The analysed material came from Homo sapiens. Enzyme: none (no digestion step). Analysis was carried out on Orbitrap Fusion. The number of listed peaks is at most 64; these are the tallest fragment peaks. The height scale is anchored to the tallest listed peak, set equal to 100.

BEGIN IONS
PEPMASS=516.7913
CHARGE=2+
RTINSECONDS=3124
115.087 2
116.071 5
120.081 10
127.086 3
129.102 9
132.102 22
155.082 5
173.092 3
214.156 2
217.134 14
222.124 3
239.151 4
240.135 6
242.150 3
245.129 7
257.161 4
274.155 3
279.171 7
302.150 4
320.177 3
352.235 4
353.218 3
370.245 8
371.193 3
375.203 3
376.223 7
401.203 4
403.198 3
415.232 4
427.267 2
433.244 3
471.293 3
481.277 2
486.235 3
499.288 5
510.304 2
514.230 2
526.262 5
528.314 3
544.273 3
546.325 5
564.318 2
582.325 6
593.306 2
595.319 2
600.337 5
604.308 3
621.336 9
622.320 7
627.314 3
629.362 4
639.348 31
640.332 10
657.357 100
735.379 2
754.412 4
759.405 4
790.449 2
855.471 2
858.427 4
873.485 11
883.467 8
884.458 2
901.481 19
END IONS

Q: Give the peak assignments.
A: [(132.10, "y1"), (279.17, "y2"), (376.22, "y3"), (433.24, "y4"), (257.16, "b2"), (370.25, "b3"), (499.29, "b4"), (600.34, "b5"), (657.36, "b6"), (754.41, "b7"), (901.48, "b8"), (415.23, "y4-H2O"), (239.15, "b2-H2O"), (240.14, "b2-NH3"), (352.24, "b3-H2O"), (353.22, "b3-NH3"), (481.28, "b4-H2O"), (582.33, "b5-H2O"), (639.35, "b6-H2O"), (640.33, "b6-NH3"), (320.18, "b6-H2O++"), (883.47, "b8-H2O"), (884.46, "b8-NH3"), (471.29, "a4"), (629.36, "a6"), (873.49, "a8"), (127.09, "GP-CO internal"), (155.08, "GP internal"), (214.16, "QI-CO internal"), (217.13, "PF-CO internal"), (242.15, "QI internal"), (245.13, "PF internal"), (302.15, "GPF internal"), (371.19, "QIE internal"), (401.20, "IETG internal"), (403.20, "TGPF internal"), (120.08, "imm F")]

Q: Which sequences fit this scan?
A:
1. KQIETGPFL (secure, 99%)

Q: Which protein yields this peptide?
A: Glycolipid transfer protein (GLTP, Q9NZD2), residues 16 to 24.

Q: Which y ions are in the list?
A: y1, y2, y3 and y4.